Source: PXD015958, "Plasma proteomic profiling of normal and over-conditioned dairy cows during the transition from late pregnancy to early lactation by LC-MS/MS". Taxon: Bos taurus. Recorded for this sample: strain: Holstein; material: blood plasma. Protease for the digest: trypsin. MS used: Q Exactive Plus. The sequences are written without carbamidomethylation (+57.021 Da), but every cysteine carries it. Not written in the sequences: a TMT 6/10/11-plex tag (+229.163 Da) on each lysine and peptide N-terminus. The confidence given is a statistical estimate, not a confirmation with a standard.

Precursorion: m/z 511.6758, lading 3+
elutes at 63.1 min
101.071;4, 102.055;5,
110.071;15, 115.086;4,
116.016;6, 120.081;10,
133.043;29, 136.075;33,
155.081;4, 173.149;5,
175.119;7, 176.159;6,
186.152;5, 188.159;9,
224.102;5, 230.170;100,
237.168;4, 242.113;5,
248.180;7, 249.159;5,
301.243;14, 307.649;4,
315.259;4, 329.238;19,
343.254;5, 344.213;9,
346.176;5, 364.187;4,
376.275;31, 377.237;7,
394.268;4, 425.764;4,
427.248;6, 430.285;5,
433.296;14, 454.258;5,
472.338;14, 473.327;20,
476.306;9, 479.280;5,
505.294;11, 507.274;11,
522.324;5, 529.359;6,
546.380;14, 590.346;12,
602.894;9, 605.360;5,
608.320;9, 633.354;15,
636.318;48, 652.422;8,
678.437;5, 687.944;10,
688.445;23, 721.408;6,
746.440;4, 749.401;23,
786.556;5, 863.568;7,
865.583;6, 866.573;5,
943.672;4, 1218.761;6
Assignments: 376.275 (y1 +K) | 943.672 (y4 +PIK) | 472.338 (y4(2+)) | 529.359 (y5(2+) +N) | 602.894 (y6(2+) +F) | 329.238 (b1 +V) | 476.306 (b2 +F) | 590.346 (b3 +N) | 301.243 (a1) | 120.081 (F immonium) | 230.170 (tag ion)
Hits:
* VFNPIKK	95%
Modifications: only the fixed ones | Calculated mass: 1532.0059 Da | Precursor mass error: -0.2 ppm | Backbone bonds with an ion: 4 of 6 | From protein: ferroxidase (CP, A0AAA9T0U0)